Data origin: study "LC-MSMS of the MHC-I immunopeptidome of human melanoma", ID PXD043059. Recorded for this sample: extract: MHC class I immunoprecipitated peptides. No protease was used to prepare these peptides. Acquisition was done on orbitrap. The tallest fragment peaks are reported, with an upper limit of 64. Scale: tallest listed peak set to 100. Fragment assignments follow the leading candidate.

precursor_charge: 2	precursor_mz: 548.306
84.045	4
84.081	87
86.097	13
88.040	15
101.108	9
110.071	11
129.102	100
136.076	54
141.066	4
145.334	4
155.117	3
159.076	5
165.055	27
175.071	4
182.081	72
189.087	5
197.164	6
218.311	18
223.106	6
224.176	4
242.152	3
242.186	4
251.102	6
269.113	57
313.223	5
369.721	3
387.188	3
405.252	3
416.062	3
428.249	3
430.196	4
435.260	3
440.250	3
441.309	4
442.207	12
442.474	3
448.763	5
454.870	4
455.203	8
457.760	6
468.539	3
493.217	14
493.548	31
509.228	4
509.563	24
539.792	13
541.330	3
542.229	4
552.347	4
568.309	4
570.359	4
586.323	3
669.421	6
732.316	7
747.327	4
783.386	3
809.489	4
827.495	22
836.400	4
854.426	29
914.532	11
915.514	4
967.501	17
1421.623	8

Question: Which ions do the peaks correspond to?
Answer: 84.05 imm E-H2O | 84.08 imm K-NH3 | 86.10 imm L/I | 101.11 a1 | 136.08 imm Y | 141.07 internal GT-H2O | 159.08 internal GT | 182.08 y1 | 189.09 internal TS | 224.18 b2-H2O | 242.19 b2 | 251.10 y2-H2O | 269.11 y2 | 313.22 b3 | 387.19 internal EVGT | 405.25 b8-H2O++ | 428.25 internal AKEV | 448.76 b9-H2O++ | 457.76 b9++ | 539.79 precursor-NH3++ | 552.35 b5-H2O | 570.36 b5 | 669.42 b6 | 783.39 y7 | 809.49 b8-H2O | 827.50 b8 | 836.40 y8-H2O | 854.43 y8 | 914.53 b9 | 967.50 y9

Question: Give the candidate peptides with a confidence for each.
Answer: KLAKEVGTSY
Chance of being right: 99%

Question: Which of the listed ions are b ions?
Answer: b2, b3, b5, b6, b8 and b9.

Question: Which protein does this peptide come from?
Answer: Glycerol kinase 3 (GK3, Q14409), residues 347 to 356; it is shared, with other genes numbering 1.

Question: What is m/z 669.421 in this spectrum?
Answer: The peak at m/z 669.421 is b6: the first 6 residues (KLAKEV), charge 1+.